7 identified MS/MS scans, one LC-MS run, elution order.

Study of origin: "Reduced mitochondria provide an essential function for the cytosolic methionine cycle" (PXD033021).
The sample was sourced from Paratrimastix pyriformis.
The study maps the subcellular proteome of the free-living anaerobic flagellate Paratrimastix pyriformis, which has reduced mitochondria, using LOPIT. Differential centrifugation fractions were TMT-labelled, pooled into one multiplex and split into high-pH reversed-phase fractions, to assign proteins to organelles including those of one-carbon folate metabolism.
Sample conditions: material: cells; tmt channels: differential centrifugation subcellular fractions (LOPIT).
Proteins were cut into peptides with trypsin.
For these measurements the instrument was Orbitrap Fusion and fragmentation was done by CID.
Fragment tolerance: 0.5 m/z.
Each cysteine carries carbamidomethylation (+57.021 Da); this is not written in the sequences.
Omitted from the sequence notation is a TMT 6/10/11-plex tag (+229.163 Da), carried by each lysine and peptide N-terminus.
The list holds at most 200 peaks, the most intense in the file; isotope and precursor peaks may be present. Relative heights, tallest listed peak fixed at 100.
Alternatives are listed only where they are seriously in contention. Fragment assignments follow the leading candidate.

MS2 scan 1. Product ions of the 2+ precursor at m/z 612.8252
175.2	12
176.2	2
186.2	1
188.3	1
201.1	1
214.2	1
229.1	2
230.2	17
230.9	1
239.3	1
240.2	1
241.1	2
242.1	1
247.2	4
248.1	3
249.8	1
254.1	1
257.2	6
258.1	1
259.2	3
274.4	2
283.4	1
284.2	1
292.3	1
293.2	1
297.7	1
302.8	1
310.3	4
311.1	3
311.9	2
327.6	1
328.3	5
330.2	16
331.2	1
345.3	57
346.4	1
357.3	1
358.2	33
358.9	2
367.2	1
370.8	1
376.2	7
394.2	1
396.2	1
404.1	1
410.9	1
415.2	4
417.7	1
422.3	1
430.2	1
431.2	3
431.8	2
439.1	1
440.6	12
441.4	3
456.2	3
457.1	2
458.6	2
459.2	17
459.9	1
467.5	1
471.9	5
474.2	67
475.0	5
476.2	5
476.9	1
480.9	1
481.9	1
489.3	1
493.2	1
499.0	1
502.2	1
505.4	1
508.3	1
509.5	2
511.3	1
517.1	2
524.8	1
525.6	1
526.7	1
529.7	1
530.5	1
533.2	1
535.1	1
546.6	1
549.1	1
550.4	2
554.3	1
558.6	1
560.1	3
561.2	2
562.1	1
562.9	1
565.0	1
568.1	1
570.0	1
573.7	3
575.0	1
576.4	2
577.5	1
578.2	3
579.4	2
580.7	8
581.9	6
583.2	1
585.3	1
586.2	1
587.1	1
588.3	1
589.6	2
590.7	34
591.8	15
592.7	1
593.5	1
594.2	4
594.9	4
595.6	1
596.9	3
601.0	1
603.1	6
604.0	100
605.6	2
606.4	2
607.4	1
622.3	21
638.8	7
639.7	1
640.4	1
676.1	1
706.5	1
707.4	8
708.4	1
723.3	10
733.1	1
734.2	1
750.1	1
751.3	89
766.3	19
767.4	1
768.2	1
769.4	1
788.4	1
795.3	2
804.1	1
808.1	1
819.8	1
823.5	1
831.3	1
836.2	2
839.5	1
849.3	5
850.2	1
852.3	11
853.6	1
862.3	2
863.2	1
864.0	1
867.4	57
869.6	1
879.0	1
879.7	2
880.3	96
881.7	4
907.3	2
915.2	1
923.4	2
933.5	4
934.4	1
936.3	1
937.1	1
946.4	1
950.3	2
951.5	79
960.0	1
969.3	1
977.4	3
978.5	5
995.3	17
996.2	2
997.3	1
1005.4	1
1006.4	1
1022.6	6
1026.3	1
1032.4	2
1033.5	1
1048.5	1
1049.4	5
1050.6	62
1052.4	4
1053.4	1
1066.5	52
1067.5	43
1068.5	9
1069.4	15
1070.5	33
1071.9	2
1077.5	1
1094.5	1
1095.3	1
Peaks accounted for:
175.2	y(1) +R
345.3	y(3) +AV
474.2	y(4) +E
766.3	y(6) +YE
867.4	y(7) +T
358.2	b(1) +Q
459.2	b(2) +T
622.3	b(3) +Y
751.3	b(4) +E
880.3	b(5) +E
951.5	b(6) +A
1050.6	b(7) +V
257.2	y(2)-NH3
456.2	y(4)-H2O
849.3	y(7)-H2O
862.3	b(5)-H2O
933.5	b(6)-H2O
1032.4	b(7)-H2O
330.2	a(1)
431.2	a(2)
594.2	a(3)
723.3	a(4)
852.3	a(5)
923.4	a(6)
604.0	parent-H2O^2
475.0	y(4) iso1
767.4	y(6) iso1
850.2	y(7)-H2O iso1
863.2	b(5)-H2O iso1
1033.5	b(7)-H2O iso1
Assignment: QTYEEAVR
Confidence: very high
Intensity explained: 60%; Protein's organism: Paratrimastix pyriformis; Neutral mass: 1223.636 Da

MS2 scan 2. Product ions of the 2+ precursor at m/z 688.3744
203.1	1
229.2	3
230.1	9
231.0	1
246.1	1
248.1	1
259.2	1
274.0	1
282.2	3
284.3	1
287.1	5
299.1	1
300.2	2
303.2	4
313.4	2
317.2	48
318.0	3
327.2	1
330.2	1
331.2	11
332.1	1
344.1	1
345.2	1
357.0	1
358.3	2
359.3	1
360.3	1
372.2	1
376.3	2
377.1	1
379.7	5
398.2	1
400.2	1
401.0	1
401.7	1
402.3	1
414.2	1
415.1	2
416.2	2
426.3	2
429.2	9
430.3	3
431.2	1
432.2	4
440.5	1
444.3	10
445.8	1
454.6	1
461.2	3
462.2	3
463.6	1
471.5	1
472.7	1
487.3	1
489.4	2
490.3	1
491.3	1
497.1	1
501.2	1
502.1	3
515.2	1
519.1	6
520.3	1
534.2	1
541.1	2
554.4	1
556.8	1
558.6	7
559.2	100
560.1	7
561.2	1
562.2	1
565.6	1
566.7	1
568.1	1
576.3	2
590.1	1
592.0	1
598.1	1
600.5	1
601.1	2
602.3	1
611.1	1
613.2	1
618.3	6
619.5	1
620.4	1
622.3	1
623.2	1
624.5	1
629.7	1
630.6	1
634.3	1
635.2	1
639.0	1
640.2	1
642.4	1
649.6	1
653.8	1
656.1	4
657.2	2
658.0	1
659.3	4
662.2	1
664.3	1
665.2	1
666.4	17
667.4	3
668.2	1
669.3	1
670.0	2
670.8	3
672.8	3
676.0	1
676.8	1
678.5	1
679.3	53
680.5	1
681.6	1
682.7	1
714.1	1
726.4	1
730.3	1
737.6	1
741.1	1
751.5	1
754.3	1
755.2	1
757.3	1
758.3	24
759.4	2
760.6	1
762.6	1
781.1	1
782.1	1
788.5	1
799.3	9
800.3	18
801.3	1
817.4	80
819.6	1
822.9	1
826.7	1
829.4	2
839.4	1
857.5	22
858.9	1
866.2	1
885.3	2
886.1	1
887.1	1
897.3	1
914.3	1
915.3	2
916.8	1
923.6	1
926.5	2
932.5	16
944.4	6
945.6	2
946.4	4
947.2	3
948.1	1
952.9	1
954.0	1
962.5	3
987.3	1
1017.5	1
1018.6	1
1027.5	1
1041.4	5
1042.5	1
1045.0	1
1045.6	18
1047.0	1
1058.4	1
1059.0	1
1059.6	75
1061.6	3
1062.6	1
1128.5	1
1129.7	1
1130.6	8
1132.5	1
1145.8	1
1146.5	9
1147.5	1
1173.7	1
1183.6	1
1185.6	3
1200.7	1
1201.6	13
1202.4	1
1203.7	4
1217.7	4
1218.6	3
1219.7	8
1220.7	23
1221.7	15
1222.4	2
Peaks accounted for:
317.2	y(3) +AAR
432.2	y(4) +D
618.3	y(6) +VS
817.4	y(8) +QA
932.5	y(9) +D
1045.6	y(10) +I
331.2	b(1) +T
444.3	b(2) +I
559.2	b(3) +D
758.3	b(5) +QA
857.5	b(6) +V
944.4	b(7) +S
1059.6	b(8) +D
1130.6	b(9) +A
1201.6	b(10) +A
229.2	y(2)-NH3
300.2	y(3)-NH3
502.1	y(5)-NH3
799.3	y(8)-H2O
800.3	y(8)-NH3
926.5	b(7)-H2O
303.2	a(1)
416.2	a(2)
659.3	a(4)
679.3	parent-H2O^2
560.1	b(3) iso1
759.4	b(5) iso1
801.3	y(8)-NH3 iso1
945.6	b(7) iso1
Assignment: TIDQAVSDAAR
Confidence: very high
Intensity explained: 64%; Protein's organism: Paratrimastix pyriformis; Neutral mass: 1374.734 Da

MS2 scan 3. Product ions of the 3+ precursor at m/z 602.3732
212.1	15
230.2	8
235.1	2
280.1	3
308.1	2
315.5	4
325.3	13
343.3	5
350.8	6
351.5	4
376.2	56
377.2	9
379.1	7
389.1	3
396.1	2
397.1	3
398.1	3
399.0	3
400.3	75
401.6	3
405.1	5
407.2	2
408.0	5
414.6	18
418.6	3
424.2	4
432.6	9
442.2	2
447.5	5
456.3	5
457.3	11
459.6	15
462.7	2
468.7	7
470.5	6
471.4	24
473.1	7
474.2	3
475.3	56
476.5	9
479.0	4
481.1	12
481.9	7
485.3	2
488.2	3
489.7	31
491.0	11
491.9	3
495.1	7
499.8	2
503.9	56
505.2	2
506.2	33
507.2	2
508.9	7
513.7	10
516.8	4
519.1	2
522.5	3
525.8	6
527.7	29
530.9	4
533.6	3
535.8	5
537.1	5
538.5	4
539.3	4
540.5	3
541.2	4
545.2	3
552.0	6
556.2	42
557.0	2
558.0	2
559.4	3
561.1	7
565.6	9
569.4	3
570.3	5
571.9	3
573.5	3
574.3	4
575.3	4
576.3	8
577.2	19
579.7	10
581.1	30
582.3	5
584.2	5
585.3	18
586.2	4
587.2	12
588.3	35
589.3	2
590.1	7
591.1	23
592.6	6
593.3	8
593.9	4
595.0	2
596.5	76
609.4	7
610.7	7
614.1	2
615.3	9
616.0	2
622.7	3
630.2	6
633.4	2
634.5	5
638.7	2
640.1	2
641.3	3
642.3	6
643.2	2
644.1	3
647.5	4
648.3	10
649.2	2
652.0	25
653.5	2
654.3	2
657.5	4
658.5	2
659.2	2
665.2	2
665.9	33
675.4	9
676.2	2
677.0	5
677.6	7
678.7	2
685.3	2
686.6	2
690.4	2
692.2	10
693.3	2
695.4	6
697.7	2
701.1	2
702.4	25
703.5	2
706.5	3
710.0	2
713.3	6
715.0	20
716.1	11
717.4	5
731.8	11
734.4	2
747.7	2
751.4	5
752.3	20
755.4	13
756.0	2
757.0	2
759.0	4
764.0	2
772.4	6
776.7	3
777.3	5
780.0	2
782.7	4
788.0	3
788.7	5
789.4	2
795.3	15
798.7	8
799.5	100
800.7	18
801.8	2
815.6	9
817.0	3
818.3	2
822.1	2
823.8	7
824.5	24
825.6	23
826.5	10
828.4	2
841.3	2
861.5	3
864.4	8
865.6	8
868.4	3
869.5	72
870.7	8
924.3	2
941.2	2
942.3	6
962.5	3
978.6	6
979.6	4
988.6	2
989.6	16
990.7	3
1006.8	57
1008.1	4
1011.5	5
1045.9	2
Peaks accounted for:
376.2	y(1) +K
475.3	y(2) +V
588.3	y(3) +I
702.4	y(4) +N
799.5	y(5) +P
400.3	y(5)^2
675.4	y(10)^2
731.8	y(11)^2 +L
343.3	b(1) +L
456.3	b(2) +L
585.3	b(3) +E
755.4	b(5) +GL
869.5	b(6) +N
1006.8	b(7) +H
503.9	b(7)^2
665.9	b(10)^2 +PNI
457.3	y(2)-H2O
596.5	parent-H2O^3
377.2	y(1) iso1
476.5	y(2) iso1
586.2	b(3) iso1
589.3	y(3) iso1
703.5	y(4) iso1
800.7	y(5) iso1
Assignment: LLEGLNHPNIVK
Confidence: very high
Intensity explained: 40%; Protein's organism: Paratrimastix pyriformis; Neutral mass: 1804.098 Da

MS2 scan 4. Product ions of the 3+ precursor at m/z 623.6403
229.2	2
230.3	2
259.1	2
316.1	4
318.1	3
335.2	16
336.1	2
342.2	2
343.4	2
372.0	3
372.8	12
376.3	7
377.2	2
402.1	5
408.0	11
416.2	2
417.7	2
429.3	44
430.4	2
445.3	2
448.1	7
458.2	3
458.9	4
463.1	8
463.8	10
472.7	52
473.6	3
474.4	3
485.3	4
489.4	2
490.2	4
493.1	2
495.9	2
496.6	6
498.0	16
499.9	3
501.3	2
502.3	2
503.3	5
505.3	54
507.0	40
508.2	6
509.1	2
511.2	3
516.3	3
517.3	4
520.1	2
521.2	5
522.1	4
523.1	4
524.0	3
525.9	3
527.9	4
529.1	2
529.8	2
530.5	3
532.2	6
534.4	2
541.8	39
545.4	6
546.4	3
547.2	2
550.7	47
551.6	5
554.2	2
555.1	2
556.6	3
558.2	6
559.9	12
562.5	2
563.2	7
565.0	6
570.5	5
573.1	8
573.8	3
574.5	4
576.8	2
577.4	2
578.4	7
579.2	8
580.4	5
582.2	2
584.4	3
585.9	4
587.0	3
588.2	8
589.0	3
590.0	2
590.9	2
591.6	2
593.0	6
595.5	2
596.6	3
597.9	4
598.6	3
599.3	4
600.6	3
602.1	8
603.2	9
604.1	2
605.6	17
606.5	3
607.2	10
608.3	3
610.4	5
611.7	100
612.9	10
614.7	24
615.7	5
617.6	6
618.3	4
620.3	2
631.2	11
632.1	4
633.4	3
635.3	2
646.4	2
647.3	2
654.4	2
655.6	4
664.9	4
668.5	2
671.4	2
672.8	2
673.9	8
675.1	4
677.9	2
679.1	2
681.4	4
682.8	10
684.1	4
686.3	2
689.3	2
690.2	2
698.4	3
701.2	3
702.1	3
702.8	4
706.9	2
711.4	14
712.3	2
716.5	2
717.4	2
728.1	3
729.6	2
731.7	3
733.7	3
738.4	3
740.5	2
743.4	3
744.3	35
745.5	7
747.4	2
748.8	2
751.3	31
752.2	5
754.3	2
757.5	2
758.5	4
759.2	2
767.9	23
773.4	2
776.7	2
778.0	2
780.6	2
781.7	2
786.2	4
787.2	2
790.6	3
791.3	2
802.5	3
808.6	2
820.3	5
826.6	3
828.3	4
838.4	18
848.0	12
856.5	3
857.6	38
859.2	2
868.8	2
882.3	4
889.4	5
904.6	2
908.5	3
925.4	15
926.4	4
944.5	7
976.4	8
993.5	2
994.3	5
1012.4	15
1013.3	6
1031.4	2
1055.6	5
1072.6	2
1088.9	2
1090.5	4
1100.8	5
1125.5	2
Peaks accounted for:
335.2	y(2) +CR
505.3	y(4) +GL
751.3	y(6) +MD
838.4	y(7) +S
925.4	y(8) +S
463.1	y(8)^2
1012.4	y(9) +S
507.0	y(9)^2
503.3	b(3) +DGT
744.3	b(5) +QL
372.8	b(5)^2
857.6	b(6) +L
429.3	b(6)^2
944.5	b(7) +S
472.7	b(7)^2
559.9	b(9)^2 +SS
682.8	b(11)^2 +MD
711.4	b(12)^2 +G
767.9	b(13)^2 +L
848.0	b(14)^2 +C
603.2	y(5)-NH3
550.7	b(9)-H2O^2
673.9	b(11)-H2O^2
604.1	y(5)-NH3 iso1
745.5	b(5) iso1
752.2	y(6) iso1
926.4	y(8) iso1
1013.3	y(9) iso1
Assignment: DGTQLLSSSMDGLCR
Confidence: very high
Intensity explained: 42%; Protein's organism: Paratrimastix pyriformis; Neutral mass: 1867.899 Da

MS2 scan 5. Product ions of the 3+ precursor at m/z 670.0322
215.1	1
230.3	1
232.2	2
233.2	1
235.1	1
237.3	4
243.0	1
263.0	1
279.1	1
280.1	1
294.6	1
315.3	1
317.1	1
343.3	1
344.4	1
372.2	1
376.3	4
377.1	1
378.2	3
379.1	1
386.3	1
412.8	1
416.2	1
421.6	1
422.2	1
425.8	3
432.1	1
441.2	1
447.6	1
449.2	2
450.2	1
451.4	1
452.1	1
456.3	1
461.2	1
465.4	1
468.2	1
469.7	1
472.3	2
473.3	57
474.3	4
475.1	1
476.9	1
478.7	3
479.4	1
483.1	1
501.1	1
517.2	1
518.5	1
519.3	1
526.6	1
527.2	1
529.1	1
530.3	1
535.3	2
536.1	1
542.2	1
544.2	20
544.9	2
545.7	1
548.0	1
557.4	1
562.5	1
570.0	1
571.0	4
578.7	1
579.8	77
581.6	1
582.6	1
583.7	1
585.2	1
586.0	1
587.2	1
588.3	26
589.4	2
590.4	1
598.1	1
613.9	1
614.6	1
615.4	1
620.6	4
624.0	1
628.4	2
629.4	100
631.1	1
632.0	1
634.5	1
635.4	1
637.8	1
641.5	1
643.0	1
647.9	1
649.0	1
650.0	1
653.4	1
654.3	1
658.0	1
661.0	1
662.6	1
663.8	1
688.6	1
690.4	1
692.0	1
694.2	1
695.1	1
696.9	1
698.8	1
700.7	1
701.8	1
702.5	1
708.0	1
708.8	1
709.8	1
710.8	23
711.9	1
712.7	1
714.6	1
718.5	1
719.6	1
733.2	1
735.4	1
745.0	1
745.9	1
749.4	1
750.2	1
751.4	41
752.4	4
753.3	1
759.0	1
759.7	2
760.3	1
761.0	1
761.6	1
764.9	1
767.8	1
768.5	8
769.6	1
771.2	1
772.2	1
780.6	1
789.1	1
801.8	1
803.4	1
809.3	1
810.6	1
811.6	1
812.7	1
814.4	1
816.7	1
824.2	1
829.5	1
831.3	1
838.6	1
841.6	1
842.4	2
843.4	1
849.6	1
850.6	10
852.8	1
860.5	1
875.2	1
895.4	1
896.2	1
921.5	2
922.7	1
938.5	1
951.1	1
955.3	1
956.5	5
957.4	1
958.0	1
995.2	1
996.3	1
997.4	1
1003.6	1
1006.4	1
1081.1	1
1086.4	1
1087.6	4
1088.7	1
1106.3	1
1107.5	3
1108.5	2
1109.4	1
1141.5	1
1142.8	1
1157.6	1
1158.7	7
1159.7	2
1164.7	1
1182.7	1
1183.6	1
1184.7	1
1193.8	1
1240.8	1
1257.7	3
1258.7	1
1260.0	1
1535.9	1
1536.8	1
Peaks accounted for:
376.3	y(1) +K
473.3	y(2) +P
237.3	y(2)^2
588.3	y(3) +D
751.4	y(4) +Y
850.6	y(5) +V
425.8	y(5)^2
921.5	y(6) +A
956.5	b(7)
478.7	b(7)^2
1087.6	b(8) +M
544.2	b(8)^2
1158.7	b(9) +A
579.8	b(9)^2
1257.7	b(10) +V
629.4	b(10)^2
710.8	b(11)^2 +Y
535.3	b(8)-H2O^2
571.0	b(9)-H2O^2
474.3	y(2) iso1
589.4	y(3) iso1
752.4	y(4) iso1
957.4	b(7) iso1
1088.7	b(8) iso1
1159.7	b(9) iso1
1258.7	b(10) iso1
Assignment: LLEEGANMAVYDPK
Confidence: very high
Intensity explained: 81%; Protein's organism: Paratrimastix pyriformis; Neutral mass: 2007.075 Da

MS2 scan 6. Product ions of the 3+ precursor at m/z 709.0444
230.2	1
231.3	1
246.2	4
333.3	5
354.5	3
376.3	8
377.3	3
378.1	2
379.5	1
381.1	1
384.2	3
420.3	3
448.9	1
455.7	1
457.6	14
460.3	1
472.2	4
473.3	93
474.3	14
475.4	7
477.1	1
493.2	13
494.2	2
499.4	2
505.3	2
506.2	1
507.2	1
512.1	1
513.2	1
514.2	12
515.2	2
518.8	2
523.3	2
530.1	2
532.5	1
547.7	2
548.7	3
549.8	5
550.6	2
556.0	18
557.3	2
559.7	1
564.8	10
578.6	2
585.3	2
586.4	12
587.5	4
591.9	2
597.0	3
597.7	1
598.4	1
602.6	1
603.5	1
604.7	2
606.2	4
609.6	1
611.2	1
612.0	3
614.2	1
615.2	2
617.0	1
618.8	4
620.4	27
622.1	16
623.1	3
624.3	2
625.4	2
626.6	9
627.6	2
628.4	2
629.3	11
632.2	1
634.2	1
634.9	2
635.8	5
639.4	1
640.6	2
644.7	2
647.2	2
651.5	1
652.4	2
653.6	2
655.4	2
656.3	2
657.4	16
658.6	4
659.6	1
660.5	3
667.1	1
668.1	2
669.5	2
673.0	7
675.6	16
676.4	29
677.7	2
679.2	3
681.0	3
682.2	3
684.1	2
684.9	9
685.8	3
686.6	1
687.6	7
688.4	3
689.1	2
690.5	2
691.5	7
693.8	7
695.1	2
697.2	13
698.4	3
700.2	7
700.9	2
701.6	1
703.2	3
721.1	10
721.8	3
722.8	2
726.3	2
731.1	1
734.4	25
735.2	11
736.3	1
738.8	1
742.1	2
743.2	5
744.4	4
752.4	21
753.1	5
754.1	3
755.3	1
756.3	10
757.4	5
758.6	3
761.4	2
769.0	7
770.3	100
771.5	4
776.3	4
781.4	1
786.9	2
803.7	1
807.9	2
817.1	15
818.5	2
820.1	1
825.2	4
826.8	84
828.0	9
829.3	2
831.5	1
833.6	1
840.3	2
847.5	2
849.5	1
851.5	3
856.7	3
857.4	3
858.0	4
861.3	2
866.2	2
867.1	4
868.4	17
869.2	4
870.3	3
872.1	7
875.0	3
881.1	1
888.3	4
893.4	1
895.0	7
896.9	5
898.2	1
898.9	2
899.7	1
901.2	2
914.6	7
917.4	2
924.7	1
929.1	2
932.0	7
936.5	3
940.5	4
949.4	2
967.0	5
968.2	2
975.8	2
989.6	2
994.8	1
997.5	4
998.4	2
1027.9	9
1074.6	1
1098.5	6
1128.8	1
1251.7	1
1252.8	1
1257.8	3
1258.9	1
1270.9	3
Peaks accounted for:
246.2	y(2) +AR
493.2	y(4) +CS
622.1	y(5) +E
721.1	y(6) +V
868.4	y(7) +F
997.5	y(8) +E
1098.5	y(9) +T
657.4	b(4)
857.4	b(6) +SL
914.6	b(7) +G
514.2	b(8)^2 +L
564.8	b(9)^2 +T
752.4	b(12)^2 +EFV
817.1	b(13)^2 +E
556.0	b(9)-H2O^2
620.4	b(10)-H2O^2
629.3	b(10)^2 or a(4)
494.2	y(4) iso1
623.1	y(5) iso1
658.6	b(4) iso1
869.2	y(7) iso1
998.4	y(8) iso1
Assignment: QVVTSLGLTEFVECSAR
Confidence: very high
Intensity explained: 21%; Protein's organism: Paratrimastix pyriformis; Neutral mass: 2124.111 Da

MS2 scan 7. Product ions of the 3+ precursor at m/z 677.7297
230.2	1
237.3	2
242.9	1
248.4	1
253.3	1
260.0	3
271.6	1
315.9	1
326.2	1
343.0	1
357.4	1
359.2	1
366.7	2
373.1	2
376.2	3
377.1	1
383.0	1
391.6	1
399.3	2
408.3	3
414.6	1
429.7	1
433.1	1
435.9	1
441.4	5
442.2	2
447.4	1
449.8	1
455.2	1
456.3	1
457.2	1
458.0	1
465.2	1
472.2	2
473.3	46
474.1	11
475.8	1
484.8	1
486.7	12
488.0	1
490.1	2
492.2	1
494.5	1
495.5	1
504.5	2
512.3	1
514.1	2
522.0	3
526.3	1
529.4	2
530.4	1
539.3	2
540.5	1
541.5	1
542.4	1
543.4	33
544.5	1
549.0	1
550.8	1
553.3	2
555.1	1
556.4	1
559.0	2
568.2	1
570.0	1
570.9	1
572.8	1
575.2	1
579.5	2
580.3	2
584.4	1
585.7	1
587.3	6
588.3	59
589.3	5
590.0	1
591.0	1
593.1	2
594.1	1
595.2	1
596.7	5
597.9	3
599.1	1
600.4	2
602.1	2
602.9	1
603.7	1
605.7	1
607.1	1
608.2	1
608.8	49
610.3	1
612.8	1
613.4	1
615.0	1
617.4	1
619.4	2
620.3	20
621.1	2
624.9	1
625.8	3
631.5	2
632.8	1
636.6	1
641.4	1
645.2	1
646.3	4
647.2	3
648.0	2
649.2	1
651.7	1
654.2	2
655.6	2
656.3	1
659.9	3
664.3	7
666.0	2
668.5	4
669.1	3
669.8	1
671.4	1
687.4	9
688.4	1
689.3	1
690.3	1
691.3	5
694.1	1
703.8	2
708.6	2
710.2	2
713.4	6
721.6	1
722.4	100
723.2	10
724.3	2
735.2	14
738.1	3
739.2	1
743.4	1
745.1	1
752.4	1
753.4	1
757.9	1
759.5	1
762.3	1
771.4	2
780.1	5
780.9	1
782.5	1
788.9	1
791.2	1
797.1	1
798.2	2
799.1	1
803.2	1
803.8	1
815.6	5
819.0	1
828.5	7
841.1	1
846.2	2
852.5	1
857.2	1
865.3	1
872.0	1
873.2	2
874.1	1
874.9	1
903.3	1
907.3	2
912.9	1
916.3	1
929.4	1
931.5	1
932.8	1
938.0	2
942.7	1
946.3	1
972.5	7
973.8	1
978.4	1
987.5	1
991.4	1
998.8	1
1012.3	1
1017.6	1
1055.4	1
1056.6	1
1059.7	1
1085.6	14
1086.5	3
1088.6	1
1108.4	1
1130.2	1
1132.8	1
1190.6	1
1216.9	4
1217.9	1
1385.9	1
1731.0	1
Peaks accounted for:
376.2	y(1) +K
473.3	y(2) +P
588.3	y(3) +D
687.4	y(4) +V
815.6	y(5) +Q
408.3	y(5)^2
659.9	y(9)^2
600.4	b(4)
972.5	b(7) +LCV
486.7	b(7)^2
1085.6	b(8) +L
543.4	b(8)^2
608.8	b(9)^2 +M
722.4	b(11)^2 +QV
780.1	b(12)^2 +D
828.5	b(13)^2 +P
377.1	y(1) iso1
589.3	y(3) iso1
688.4	y(4) iso1
1086.5	b(8) iso1
Assignment: VLSALCVLMQVDPK
Confidence: very high
Intensity explained: 55%; Protein's organism: Paratrimastix pyriformis; Neutral mass: 2030.167 Da